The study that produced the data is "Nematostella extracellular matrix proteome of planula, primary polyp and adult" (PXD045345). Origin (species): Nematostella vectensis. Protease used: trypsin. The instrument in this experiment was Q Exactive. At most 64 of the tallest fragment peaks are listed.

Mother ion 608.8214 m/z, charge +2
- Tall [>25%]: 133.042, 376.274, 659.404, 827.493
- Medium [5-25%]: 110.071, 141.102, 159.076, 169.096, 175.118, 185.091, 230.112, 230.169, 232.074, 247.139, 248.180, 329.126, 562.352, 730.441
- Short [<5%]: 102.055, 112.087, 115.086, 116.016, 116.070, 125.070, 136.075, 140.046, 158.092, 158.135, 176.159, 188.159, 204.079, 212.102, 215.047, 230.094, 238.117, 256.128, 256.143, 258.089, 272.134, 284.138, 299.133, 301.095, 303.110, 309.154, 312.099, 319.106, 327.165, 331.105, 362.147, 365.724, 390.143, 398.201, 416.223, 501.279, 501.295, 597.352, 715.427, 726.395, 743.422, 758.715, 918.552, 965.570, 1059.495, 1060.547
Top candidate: SAAC(+57.02)PAPWK(+229.16)
Reliability: 99%
Competing matches: nothing close
Mods: carbamidomethylation on C4 and a TMT 6/10/11-plex tag on K9
Bond coverage: 7 of 8
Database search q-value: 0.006
Interpreted peaks:
| m/z | ion |
|---|---|
| 376.274 | y1 |
| 562.352 | y2 |
| 659.404 | y3 |
| 730.441 | y4 |
| 365.724 | y4++ |
| 827.493 | y5 |
| 159.076 | b2 |
| 230.112 | b3 |
| 390.143 | b4 |
| 212.102 | b3-H2O |
| 362.147 | a4 |
| 141.102 | internal-PA-CO |
| 169.096 | internal-PA |
| 204.079 | internal-AC(+57.02)-CO |
| 230.094 | internal-C(+57.02)P-CO |
| 232.074 | internal-AC(+57.02) |
| 256.143 | internal-PW-CO |
| 258.089 | internal-C(+57.02)P |
| 284.138 | internal-PW |
| 303.110 | internal-AAC(+57.02) |
| 329.126 | internal-AC(+57.02)P |
| 133.042 | imm(C(cam)) |
| 230.169 | whole tag |